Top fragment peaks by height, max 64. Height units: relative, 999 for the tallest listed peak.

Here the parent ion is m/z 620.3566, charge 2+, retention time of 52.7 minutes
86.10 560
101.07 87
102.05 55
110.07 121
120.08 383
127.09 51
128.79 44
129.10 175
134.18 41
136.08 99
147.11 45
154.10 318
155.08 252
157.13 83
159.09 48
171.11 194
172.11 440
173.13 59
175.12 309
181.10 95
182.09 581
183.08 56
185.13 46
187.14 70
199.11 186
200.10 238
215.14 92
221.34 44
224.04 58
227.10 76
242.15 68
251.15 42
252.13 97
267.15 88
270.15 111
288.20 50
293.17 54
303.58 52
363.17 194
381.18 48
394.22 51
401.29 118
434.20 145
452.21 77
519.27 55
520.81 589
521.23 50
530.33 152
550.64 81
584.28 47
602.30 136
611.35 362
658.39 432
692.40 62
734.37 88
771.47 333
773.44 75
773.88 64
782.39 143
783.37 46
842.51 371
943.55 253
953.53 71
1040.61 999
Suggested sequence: QAPTAIQELIR [high, 99%]
Modified residues: none | Monoisotopic mass: 1238.6983 Da | Precursor mass error: +0.3 ppm | Explained intensity: 67% | Observed mass: 1238.699 Da | Stretches of unproven order: Q1-A2
Peak labels: 175.12 y1 | 288.20 y2 | 401.29 y3 | 530.33 y4 | 658.39 y5 | 771.47 y6 | 842.51 y7 | 943.55 y8 | 1040.61 y9 | 520.81 y9^2 | 200.10 b2 | 182.09 b2-18 | 183.08 b2-17 | 381.18 b4-17 | 452.21 b5-17 | 101.07 a1 | 172.11 a2 | 611.35 prec-18^2 | 157.13 int AI-28 | 171.11 int PT-28 | 181.10 int PT-18 | 185.13 int AI | 199.11 int PT | 242.15 int IQ | 252.13 int APT-18 | 270.15 int APT | 86.10 imm L/I | 102.05 imm E

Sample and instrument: Sample species: Bos taurus. Experimental condition: strain: German Holstein; material: kidney cortex and medulla; medium: total mixed ration, 15% crude protein. Proteolytic enzyme: trypsin. Acquired on Q Exactive HF.